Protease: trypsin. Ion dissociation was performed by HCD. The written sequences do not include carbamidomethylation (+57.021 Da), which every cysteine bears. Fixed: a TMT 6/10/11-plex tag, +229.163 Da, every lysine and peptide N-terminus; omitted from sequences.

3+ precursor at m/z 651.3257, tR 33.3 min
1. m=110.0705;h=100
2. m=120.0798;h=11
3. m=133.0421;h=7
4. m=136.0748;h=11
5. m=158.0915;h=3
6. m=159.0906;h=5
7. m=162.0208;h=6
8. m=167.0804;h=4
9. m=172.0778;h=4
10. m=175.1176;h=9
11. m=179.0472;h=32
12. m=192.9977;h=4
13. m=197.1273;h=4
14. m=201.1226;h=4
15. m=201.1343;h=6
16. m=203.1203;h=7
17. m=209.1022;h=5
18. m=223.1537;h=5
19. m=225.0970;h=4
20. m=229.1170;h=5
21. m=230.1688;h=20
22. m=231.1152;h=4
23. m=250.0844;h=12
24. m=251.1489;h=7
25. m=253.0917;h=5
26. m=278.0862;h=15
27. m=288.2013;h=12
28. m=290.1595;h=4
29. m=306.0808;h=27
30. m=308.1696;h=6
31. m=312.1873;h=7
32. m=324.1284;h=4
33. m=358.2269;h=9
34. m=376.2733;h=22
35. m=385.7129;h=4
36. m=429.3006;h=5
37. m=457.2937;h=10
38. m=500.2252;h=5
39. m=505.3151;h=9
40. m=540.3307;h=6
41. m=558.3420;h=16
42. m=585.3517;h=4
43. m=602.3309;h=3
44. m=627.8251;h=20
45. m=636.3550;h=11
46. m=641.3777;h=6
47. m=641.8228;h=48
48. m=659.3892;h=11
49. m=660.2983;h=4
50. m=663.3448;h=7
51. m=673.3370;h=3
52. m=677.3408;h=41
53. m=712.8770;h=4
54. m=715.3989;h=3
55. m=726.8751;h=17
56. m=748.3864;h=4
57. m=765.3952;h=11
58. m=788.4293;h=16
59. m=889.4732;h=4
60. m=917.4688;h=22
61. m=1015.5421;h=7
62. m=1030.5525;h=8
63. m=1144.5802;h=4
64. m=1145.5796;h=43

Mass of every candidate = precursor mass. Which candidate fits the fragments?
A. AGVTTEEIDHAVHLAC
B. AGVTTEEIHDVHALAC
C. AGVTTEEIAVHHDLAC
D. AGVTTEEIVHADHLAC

A fits best. b and y ions matched to peaks: 14 for A, 10 for B, 9 for C and 11 for D.

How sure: 99%
Identified fragments:
immonium H: 110.0705
b(10)^2: 641.8228
b(9): 1145.5796
b(11)^2: 677.3408
y(1): 179.0472
b(7): 917.4688
tag ion: 230.1688
b(12)^2: 726.8751
b(6): 788.4293
b(4): 558.3420
y(2): 250.0844
b(5): 659.3892
b(3): 457.2937
b(2): 358.2269
b(8): 1030.5525
immonium C(cam): 133.0421
HL internal: 251.1489
b(4)-H2O: 540.3307
b(5)-H2O: 641.3777
HAV internal: 308.1696
ID internal: 229.1170
HA internal: 209.1022
a(3): 429.3006
HL-CO internal: 223.1537
y(4): 500.2252
DH internal: 253.0917
DHA internal: 324.1284
a(7): 889.4732
DH-CO internal: 225.0970
VT internal: 201.1226